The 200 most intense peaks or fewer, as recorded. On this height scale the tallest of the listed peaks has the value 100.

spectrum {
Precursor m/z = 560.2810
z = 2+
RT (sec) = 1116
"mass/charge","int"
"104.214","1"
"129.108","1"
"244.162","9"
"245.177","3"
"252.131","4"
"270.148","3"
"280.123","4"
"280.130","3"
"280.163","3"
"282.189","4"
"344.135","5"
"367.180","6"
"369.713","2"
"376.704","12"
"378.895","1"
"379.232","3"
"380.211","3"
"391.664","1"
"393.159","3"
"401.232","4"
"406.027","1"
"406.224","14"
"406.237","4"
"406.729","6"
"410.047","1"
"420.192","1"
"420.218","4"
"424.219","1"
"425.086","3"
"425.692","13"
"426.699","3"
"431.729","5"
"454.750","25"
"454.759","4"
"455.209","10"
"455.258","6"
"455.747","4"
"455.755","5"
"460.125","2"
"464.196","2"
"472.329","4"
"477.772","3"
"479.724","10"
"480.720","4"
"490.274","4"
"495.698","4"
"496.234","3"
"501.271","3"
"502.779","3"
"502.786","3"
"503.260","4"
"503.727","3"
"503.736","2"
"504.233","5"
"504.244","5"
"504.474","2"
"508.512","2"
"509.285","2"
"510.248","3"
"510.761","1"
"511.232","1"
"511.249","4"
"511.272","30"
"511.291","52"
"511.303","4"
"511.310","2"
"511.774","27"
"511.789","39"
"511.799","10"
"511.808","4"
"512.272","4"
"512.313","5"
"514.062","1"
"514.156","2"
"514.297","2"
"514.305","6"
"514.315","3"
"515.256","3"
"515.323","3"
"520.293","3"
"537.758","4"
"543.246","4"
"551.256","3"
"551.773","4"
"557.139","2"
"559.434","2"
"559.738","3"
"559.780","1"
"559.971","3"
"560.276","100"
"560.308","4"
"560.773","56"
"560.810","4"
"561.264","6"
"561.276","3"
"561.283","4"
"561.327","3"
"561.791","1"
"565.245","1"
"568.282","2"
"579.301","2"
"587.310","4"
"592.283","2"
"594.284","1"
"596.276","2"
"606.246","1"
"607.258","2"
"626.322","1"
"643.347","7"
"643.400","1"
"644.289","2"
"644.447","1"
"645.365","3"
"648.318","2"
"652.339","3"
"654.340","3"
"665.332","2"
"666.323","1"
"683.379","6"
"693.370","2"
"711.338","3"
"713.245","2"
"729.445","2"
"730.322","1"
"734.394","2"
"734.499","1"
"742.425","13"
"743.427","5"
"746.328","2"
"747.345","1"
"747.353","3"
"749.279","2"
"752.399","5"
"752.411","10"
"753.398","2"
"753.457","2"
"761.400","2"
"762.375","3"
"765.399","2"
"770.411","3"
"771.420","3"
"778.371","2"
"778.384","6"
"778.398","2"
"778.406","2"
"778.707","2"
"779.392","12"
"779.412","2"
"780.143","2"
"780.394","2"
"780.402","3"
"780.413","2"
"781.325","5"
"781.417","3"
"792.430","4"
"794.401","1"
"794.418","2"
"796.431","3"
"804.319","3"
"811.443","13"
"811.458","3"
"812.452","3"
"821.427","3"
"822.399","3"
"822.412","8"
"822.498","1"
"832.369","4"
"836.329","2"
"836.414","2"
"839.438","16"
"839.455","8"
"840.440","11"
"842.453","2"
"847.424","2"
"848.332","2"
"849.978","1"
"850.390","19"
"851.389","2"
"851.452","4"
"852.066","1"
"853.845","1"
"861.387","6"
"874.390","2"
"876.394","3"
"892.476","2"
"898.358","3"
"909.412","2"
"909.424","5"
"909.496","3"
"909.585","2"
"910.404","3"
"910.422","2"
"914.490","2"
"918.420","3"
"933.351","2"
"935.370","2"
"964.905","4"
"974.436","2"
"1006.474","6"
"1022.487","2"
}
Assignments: 244.16 -> y2, 514.32 -> y4, 643.35 -> y5, 742.43 -> y6, 909.42 -> y7, 455.21 -> y7²⁺, 1006.47 -> y8, 503.74 -> y8²⁺, 606.25 -> b5, 876.39 -> b7, 626.32 -> y5-NH3, 811.44 -> y7-H3PO4, 406.22 -> y7-H3PO4²⁺, 454.75 -> y8-H3PO4²⁺, 280.16 -> b3-H3PO4, 379.23 -> b4-H3PO4, 778.41 -> b7-H3PO4, 511.29 -> prec-H3PO4²⁺, 551.77 -> prec-NH3²⁺, 406.73 -> y7-H3PO4²⁺ M+1, 743.43 -> y6 M+1, 779.41 -> b7-H3PO4 M+1, 812.45 -> y7-H3PO4 M+1
Proposed peptide: LPS(+79.97)VENRPK
How sure: 99%
Chemical formula: C45H79N14O17P
Theoretical neutral mass: 1118.5485 Da
Precursor error: -1.0 ppm
Matched intensity: 19%
Protein match: Trinucleotide repeat-containing gene 18 protein (TNRC18, O15417)
Precursor neutral mass: 1118.547 Da
Order taken from the database: N6-R7, P8-K9

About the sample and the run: In terms of species, the sample is from Homo sapiens. The sample: strain: HEK293T; material: cell lysate; extract: TiO2 phosphopeptide enrichment. Digestion of the proteins employed trypsin.